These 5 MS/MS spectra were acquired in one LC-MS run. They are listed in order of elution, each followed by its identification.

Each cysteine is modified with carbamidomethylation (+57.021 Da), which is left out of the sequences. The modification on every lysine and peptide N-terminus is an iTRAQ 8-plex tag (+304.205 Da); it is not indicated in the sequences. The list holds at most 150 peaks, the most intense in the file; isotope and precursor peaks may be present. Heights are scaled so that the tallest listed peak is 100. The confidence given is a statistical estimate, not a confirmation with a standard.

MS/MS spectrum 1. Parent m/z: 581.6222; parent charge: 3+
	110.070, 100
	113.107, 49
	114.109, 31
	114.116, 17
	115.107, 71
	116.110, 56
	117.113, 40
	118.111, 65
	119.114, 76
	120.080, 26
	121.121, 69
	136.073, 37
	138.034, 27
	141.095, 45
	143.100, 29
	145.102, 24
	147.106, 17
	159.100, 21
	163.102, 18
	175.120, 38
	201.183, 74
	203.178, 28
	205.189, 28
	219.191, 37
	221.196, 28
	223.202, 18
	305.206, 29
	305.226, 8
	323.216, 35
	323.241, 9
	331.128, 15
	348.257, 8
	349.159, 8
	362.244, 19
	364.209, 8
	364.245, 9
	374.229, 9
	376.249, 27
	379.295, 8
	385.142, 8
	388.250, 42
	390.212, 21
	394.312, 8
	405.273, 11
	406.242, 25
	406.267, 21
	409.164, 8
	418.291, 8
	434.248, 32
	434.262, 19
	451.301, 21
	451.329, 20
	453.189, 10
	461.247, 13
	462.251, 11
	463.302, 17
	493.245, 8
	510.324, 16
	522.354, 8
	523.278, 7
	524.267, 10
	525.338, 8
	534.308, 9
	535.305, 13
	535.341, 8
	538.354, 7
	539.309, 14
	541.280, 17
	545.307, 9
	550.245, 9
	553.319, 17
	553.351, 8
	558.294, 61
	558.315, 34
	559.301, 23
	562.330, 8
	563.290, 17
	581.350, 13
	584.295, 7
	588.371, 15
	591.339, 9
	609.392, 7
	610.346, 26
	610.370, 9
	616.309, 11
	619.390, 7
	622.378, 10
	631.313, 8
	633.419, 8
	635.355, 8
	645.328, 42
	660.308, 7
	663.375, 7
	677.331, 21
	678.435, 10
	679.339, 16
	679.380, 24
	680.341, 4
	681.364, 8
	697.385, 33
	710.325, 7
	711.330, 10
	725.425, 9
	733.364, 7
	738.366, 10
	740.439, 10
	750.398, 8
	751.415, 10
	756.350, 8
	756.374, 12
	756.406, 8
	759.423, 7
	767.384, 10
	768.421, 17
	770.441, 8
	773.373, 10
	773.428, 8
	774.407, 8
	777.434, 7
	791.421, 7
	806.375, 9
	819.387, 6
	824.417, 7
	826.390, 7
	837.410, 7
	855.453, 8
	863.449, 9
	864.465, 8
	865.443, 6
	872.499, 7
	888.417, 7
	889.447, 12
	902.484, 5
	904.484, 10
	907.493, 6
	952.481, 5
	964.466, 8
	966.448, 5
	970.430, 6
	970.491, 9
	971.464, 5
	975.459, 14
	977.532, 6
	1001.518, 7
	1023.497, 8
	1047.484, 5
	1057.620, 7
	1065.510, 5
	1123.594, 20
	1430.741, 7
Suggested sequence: TFGSASDQSPANTR (confidence 0.99)
Intensity explained: 36%
Precursor neutral mass: 1741.845 Da
Order not shown by the fragments: N12-T13
Annotation: 113.107 [tag reporter], 114.109 [tag reporter], 114.116 [tag reporter], 115.107 [tag reporter], 116.110 [tag reporter], 117.113 [tag reporter], 118.111 [tag reporter], 119.114 [tag reporter], 121.121 [tag reporter], 175.120 [y1], 331.128 [SDQ internal], 390.212 [y3], 406.267 [b1], 461.247 [y4], 525.338 [a2], 541.280 [y5-NH3], 553.319 [b2], 558.294 [y5], 559.301 [y5 iso1], 610.346 [b3], 645.328 [y6], 660.308 [y13-H2O++], 679.380 [b4-H2O], 697.385 [b4], 750.398 [b5-H2O], 756.374 [y7-NH3], 768.421 [b5], 855.453 [b6], 888.417 [y8], 952.481 [b7-H2O], 970.491 [b7], 975.459 [y9]

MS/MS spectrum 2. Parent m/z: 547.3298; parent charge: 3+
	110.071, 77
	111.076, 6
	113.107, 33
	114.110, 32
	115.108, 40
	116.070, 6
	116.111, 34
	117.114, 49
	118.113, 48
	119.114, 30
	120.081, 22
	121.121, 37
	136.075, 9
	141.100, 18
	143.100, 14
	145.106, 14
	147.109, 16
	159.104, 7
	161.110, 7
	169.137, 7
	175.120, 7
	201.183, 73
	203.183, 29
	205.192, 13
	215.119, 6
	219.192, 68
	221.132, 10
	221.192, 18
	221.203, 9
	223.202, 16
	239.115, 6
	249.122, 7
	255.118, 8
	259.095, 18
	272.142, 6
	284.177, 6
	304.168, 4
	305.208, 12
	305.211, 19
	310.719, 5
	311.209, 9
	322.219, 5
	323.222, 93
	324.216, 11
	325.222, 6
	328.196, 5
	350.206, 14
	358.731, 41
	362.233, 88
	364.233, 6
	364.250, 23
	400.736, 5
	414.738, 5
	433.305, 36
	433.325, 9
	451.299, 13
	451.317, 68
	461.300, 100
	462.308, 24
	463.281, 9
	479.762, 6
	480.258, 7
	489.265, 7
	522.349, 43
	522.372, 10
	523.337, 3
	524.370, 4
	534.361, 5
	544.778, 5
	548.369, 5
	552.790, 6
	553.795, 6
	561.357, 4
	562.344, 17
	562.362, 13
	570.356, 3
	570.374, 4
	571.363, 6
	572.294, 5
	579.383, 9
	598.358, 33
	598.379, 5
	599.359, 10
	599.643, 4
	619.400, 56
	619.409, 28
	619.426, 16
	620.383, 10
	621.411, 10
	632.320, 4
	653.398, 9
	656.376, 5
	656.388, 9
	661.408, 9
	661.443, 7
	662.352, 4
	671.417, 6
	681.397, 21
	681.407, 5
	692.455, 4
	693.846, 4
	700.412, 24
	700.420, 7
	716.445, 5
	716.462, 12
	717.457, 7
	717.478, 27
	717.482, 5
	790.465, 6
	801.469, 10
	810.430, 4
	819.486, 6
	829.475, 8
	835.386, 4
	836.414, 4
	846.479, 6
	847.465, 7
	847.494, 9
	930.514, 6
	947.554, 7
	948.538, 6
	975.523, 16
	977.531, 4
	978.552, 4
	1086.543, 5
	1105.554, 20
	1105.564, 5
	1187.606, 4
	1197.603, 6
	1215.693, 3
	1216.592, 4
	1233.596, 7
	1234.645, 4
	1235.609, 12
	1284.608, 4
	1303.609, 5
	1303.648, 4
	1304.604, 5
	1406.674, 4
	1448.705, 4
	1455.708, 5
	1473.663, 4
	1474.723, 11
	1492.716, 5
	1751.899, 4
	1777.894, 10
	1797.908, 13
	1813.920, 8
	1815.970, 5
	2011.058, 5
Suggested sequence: GTVVEGTIQK (confidence 0.90)
Intensity explained: 28%
Precursor neutral mass: 1638.968 Da
Order not shown by the fragments: none
Annotation: 113.107 [tag reporter], 114.110 [tag reporter], 115.108 [tag reporter], 116.111 [tag reporter], 117.114 [tag reporter], 118.113 [tag reporter], 119.114 [tag reporter], 121.121 [tag reporter], 305.211 [tag ion], 362.233 [b1], 433.305 [y1-H2O], 451.317 [y1], 463.281 [b2], 534.361 [a3], 562.344 [b3], 579.383 [y2], 661.408 [b4], 692.455 [y3], 790.465 [b5], 819.486 [a6], 829.475 [b6-H2O], 847.494 [b6], 930.514 [b7-H2O], 948.538 [b7]

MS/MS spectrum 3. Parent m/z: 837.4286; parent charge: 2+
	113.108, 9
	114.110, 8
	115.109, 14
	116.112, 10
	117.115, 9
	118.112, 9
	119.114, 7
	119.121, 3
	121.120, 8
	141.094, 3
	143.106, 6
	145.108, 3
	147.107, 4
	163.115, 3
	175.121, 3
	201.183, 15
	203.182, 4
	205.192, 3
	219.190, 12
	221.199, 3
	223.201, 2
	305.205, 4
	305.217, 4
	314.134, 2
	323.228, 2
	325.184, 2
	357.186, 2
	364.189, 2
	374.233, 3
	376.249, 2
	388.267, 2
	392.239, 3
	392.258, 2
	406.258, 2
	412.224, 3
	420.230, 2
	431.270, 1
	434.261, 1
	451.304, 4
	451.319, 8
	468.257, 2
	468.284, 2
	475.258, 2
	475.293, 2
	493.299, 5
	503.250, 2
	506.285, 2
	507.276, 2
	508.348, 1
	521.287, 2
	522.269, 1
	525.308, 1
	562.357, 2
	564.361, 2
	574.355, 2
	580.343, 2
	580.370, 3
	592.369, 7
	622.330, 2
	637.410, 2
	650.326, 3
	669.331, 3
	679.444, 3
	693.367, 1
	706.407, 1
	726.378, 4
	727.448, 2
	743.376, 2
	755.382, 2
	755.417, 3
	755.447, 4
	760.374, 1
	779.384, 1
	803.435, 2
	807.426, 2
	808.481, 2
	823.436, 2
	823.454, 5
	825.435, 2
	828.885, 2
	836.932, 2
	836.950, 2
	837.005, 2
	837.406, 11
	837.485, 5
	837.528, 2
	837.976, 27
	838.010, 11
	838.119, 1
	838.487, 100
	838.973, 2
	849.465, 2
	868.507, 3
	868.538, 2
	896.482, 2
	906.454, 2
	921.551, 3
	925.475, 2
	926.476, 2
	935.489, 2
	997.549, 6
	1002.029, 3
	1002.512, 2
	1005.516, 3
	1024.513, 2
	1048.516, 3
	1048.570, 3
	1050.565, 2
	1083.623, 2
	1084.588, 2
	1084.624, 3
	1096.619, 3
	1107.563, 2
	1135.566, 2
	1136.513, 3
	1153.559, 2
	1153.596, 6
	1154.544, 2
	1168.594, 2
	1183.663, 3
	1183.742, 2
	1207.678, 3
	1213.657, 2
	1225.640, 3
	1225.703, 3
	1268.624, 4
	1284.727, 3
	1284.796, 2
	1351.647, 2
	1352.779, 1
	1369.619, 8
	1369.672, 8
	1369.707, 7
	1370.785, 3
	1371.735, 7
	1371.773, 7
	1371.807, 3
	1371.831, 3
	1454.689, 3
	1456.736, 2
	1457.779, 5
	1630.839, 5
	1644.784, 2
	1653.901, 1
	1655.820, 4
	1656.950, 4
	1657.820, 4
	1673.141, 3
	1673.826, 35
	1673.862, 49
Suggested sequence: TDEQNIYISMR (confidence 0.90)
Intensity explained: 16%
Precursor neutral mass: 1672.843 Da
Order not shown by the fragments: N5-I6, I8-M10
Annotation: 113.108 [tag reporter], 114.110 [tag reporter], 115.109 [tag reporter], 116.112 [tag reporter], 117.115 [tag reporter], 118.112 [tag reporter], 119.114 [tag reporter], 119.121 [tag reporter], 121.120 [tag reporter], 175.121 [y1], 406.258 [b1], 493.299 [a2], 506.285 [y4], 521.287 [b2], 622.330 [a3], 650.326 [b3], 669.331 [y5], 760.374 [b4-H2O], 896.482 [y7], 1005.516 [b6], 1024.513 [y8], 1135.566 [y9-H2O], 1153.559 [y9], 1168.594 [b7], 1351.647 [b9-NH3]

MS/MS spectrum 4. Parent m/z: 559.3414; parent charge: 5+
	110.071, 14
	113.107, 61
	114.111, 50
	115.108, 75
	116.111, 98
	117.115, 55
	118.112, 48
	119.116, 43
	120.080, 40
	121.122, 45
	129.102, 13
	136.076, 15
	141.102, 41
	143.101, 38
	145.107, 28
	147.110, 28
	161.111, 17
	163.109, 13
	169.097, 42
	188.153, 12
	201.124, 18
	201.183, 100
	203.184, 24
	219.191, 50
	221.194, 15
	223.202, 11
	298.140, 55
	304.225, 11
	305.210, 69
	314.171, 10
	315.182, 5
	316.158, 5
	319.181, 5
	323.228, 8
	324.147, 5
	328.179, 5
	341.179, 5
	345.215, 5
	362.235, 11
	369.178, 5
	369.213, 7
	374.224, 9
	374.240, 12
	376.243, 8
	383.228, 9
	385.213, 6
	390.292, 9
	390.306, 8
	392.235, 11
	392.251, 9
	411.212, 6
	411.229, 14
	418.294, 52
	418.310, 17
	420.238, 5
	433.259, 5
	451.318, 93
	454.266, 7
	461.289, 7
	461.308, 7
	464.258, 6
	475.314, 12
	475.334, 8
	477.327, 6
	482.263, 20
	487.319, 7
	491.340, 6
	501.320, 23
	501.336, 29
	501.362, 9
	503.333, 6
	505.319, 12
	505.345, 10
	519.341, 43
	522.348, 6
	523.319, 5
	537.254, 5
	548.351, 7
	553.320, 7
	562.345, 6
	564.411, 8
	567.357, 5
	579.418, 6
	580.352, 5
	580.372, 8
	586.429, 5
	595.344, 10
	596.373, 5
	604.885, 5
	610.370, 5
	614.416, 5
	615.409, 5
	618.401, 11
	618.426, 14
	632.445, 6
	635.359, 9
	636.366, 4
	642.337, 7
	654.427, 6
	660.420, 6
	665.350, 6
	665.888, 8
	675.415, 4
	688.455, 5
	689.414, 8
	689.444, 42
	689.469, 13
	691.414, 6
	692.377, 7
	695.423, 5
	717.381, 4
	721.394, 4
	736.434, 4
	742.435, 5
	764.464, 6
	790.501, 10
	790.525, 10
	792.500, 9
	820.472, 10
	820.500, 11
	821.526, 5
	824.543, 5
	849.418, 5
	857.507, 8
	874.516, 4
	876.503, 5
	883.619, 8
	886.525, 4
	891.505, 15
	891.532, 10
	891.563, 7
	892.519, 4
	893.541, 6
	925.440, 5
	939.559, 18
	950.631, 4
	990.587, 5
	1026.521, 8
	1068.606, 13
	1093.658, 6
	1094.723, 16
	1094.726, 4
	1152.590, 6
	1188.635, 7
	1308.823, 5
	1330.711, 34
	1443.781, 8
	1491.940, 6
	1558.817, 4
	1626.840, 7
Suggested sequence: ITIGMAPAELAIVNPNKK (confidence 0.99)
Intensity explained: 44%
Protein: Amine oxidase (Ahy_B01g055824, A0A445AXA0)
Precursor neutral mass: 2791.671 Da
Order not shown by the fragments: I3-G4, P7-L10, A11-I12, P15-N16
Annotation: 113.107 [tag reporter], 114.111 [tag reporter], 115.108 [tag reporter], 116.111 [tag reporter], 117.115 [tag reporter], 118.112 [tag reporter], 119.116 [tag reporter], 121.122 [tag reporter], 298.140 [PAE internal], 305.210 [tag ion], 314.171 [AEL internal], 369.178 [APAE internal], 390.306 [a1], 418.294 [b1], 451.318 [y1], 482.263 [PAELA internal], 491.340 [a2], 501.336 [b2-H2O], 519.341 [b2], 595.344 [PAELAI internal], 596.373 [y5-NH3++], 604.885 [y5++], 614.416 [b3-H2O], 654.427 [y6++], 689.444 [b4], 792.500 [a5], 820.500 [b5], 883.619 [y2], 891.532 [b6], 1094.723 [y4], 1491.940 [y8]

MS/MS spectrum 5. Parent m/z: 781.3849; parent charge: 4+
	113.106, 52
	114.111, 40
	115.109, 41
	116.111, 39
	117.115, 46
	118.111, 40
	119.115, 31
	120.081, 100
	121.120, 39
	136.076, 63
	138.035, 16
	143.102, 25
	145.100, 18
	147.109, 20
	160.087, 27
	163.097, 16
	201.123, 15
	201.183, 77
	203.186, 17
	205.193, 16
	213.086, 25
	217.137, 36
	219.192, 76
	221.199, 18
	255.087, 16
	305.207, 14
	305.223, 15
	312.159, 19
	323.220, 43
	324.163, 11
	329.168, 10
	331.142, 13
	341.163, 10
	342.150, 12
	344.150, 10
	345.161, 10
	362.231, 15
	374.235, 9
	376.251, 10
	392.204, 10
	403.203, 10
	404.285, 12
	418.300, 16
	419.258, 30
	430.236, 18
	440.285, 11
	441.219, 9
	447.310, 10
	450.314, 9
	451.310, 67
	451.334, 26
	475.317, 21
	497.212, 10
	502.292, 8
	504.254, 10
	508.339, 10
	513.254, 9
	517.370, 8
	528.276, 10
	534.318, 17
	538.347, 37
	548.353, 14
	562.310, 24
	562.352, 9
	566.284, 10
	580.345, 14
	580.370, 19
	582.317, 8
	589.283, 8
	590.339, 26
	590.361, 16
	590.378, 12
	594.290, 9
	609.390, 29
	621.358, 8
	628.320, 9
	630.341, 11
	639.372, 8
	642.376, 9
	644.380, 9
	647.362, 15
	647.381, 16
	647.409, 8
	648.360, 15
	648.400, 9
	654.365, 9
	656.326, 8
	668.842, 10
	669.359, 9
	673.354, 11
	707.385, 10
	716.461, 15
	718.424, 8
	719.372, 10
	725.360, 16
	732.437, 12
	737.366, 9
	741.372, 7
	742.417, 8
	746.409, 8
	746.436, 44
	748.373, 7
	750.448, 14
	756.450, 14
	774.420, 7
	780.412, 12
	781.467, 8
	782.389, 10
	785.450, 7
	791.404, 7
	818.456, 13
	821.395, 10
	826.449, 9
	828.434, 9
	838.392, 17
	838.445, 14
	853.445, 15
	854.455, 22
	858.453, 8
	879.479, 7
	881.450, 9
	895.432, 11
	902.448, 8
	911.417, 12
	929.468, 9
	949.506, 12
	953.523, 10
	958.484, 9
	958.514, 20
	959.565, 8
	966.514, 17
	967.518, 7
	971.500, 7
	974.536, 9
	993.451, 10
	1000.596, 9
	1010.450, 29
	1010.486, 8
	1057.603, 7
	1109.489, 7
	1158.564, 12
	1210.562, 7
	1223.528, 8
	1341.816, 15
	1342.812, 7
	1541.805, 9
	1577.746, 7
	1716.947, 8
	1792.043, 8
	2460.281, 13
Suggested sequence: NM(+15.99)GNTGDVNLYAQMIDDAEGLEK (confidence 0.90)
Intensity explained: 24%
Precursor neutral mass: 3121.510 Da
Order not shown by the fragments: G3-N4, V8-L21
Annotation: 113.106 [tag reporter], 114.111 [tag reporter], 115.109 [tag reporter], 116.111 [tag reporter], 117.115 [tag reporter], 118.111 [tag reporter], 119.115 [tag reporter], 121.120 [tag reporter], 136.076 [imm(Y)], 419.258 [b1], 451.310 [y1], 502.292 [b2-CH4SO], 562.352 [y2-H2O], 566.284 [b2], 580.370 [y2], 673.354 [b4-CH4SO], 737.366 [b4], 838.392 [b5], 895.432 [b6], 1010.450 [b7]

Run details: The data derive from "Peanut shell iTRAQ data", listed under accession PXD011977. Source species: Arachis hypogaea. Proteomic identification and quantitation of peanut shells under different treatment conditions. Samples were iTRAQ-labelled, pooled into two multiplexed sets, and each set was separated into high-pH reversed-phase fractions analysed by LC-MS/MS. Sample conditions: run type: fraction series; material: shell; extract: high-pH reversed-phase peptide fraction; itraq channels: mixed treatment conditions. Digested with trypsin. Acquisition was done on TripleTOF 5600.